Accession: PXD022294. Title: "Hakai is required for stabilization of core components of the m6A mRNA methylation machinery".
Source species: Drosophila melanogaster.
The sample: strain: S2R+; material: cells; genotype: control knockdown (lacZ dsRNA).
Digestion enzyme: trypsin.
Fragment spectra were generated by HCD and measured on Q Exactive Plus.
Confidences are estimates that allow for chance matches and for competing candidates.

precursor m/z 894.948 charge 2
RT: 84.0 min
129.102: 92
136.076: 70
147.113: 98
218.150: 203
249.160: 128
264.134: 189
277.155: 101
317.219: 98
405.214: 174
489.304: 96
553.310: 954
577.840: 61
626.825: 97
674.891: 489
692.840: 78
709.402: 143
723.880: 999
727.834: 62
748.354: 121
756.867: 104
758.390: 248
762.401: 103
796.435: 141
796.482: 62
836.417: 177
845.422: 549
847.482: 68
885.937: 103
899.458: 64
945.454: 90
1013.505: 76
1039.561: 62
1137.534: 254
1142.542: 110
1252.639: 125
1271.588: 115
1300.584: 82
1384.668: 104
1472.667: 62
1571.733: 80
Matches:
* YLQLEENHGTDATVAK | 0.90
Molecular formula: C77H121N21O28; Calculated mass: 1787.8690 Da; Matched intensity: 33%; Cleavages seen: 11 of 15; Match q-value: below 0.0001; Source protein: rRNA biogenesis protein RRP5 (Rrp5, Q9VC94); Species: Drosophila melanogaster
Fragment annotation: 218.15 = y2; 405.21 = b3; 249.16 = a2; 748.35 = y14-NH3++; 1271.59 = y12; 1142.54 = y11; 756.87 = y14++; 1384.67 = y13; 885.94 = prec-H2O++; 762.40 = y8; 277.16 = b2; 147.11 = y1; 317.22 = y3; 489.30 = y5; 129.10 = y1-H2O; 1300.58 = b11; 1571.73 = b14; 692.84 = y13++; 1013.51 = y10; 136.08 = imm Y; 899.46 = y9; 727.83 = b13-H2O++; 1472.67 = b13